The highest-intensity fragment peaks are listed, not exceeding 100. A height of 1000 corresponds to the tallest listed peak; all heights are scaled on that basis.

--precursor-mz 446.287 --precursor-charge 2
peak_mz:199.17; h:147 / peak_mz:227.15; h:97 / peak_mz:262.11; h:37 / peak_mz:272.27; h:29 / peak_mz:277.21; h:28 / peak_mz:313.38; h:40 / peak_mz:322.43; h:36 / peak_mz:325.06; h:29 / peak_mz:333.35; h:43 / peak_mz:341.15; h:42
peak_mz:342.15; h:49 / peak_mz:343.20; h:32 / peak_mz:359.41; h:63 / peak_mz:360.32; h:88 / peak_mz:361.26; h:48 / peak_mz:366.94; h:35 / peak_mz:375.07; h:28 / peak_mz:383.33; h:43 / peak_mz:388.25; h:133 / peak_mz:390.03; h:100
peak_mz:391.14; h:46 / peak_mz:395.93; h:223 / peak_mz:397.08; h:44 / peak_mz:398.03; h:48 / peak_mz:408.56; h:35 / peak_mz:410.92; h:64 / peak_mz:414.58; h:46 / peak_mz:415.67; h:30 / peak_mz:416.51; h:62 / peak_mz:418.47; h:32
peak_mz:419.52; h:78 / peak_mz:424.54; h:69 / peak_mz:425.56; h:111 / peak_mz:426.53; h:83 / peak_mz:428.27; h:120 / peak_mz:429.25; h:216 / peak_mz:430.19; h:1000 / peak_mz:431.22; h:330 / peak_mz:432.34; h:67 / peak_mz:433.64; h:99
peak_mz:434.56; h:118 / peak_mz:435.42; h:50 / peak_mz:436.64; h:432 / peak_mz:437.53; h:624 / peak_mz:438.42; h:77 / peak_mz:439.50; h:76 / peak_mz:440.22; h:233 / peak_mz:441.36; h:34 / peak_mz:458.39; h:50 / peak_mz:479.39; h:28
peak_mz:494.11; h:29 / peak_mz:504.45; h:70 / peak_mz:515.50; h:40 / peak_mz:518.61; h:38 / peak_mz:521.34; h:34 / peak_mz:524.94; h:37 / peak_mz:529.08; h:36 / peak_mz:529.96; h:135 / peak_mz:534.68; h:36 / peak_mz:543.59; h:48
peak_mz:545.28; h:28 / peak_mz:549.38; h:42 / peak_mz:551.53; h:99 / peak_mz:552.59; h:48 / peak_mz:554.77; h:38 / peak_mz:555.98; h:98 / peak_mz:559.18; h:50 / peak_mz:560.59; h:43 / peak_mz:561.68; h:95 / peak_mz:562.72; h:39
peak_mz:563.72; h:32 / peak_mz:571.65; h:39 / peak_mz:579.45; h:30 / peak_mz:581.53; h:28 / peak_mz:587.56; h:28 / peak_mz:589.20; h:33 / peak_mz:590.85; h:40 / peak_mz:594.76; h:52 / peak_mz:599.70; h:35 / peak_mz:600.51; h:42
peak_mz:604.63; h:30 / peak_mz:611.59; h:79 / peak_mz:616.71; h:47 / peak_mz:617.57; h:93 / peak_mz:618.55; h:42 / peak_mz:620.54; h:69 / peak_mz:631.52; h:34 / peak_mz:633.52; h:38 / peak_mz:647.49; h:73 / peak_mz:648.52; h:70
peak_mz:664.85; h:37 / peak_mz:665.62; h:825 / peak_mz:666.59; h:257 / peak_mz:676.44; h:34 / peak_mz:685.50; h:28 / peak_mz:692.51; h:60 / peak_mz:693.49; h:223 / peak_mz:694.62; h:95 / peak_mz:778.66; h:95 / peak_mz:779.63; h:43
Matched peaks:
388.25	y3 +IKK
551.53	y4 +Y
665.62	y5 +N
778.66	y6 +L
390.03	y6++
227.15	b2 +LL
504.45	b4 +NY
617.57	b5 +I
600.51	b5-NH3
199.17	a2
313.38	a3
437.53	precursor-H2O++
552.59	y4 isotope
618.55	b5 isotope
666.59	y5 isotope
779.63	y6 isotope
Candidate peptides:
1. LLNYIKK [fairly high, 85%]
PTMs: none
Elemental formula: C43H74N10O10
Monoisotopic mass: 890.5589 Da
Matched intensity: 29%
Backbone bonds with an ion: 5 of 6
Source protein: beta-glucosidase (SELMODRAFT_151109, D8RYS2)
Protein positions: 381-387
Measured neutral mass: 890.559 Da
Order not fixed by the main ion series: none

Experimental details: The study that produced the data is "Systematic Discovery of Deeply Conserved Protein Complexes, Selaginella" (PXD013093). Taxonomy: Selaginella moellendorffii. Conditions of this sample: run type: fraction series; material: green tissue; extract: native protein extract, size exclusion chromatography; fraction: SEC fraction 26. Proteins were digested with trypsin. Acquisition instrument: Orbitrap Fusion Lumos. Fragment tolerance: 0.5 m/z.